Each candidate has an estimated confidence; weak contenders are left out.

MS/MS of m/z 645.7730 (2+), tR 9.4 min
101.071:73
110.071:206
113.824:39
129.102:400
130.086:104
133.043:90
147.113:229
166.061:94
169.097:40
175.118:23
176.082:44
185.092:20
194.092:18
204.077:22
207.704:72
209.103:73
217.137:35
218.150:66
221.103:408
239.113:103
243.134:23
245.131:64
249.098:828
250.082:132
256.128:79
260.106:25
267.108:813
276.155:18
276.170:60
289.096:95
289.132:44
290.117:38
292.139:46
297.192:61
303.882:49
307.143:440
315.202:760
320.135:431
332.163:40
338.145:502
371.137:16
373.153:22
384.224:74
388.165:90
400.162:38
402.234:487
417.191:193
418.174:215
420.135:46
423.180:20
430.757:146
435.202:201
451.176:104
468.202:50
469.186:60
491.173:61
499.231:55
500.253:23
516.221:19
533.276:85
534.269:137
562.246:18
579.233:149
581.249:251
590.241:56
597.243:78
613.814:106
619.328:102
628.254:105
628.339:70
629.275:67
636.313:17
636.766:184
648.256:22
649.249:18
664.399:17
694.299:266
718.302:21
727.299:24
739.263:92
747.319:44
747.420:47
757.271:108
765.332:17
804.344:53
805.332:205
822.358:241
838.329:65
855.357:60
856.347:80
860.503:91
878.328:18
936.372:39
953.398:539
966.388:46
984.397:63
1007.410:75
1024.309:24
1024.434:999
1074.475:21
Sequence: Q(+0.98)HAMQC(+57.02)VQC(+57.02)K
Chance of being right: 0.99
Chemical formula: C50H83N17O17S3 | Precursor error: -0.0 ppm | Share of listed intensity explained: 70% | Bonds covered: 9 of 9 | Measured neutral mass: 1289.531 Da
Explained peaks:
Imm-Q: 101.071
Imm-H: 110.071
y1-H2O: 129.102
y1-NH3: 130.086
Imm-C(cam): 133.043
y1: 147.113
int HA: 209.103
a2: 239.113
b2-H2O: 249.098
b2-NH3: 250.082
int MQ: 260.106
b2: 267.108
int QC(+57.02): 289.096
y2-H2O: 289.132
y2-NH3: 290.117
y2: 307.143
b3-H2O: 320.135
b3: 338.145
int QC(+57.02)V: 388.165
y3-H2O: 417.191
y3-NH3: 418.174
int MQC(+57.02): 420.135
y3: 435.202
b4-H2O: 451.176
int HAMQ: 468.202
b4: 469.186
int AMQC(+57.02): 491.173
int QC(+57.02)VQ: 516.221
y4: 534.269
b5-H2O: 579.233
y9^2+: 581.249
b5: 597.243
precursor-H2O^2+: 636.766
y5: 694.299
b6-H2O: 739.263
b6: 757.271
y6-NH3: 805.332
y6: 822.358
b7-H2O: 838.329
b7: 856.347
y7-NH3: 936.372
y7: 953.398
b8-H2O: 966.388
b8: 984.397
y8-NH3: 1007.410
y8: 1024.434

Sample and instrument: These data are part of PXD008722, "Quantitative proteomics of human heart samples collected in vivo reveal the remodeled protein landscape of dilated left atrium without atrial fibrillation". Origin (species): Homo sapiens. Conditions of this sample: material: right atrium biopsy; clinical group: mitral valve regurgitation; fraction: 2. Proteins were cut into peptides with trypsin. Instrument: Q Exactive (fragmentation by HCD).